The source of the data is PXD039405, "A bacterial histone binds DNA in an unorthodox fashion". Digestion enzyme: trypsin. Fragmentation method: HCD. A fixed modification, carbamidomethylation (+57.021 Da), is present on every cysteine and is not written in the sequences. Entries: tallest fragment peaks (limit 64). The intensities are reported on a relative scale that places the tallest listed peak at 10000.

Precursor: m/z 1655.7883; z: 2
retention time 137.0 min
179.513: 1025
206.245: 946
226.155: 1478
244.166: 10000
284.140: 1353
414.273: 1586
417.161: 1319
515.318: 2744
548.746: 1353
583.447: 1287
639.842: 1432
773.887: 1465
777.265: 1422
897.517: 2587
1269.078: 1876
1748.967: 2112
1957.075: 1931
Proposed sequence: YITAEDVGTSVQDMEHIYMETPWVTGIPK
Match probability: 60%
Precursor neutral mass: 3309.562 Da
Ions assigned:
y2 244.166
y5 515.318
y8 897.517
y4 414.273
y2-H2O 226.155
int(PW) 284.140
int(TAED) 417.161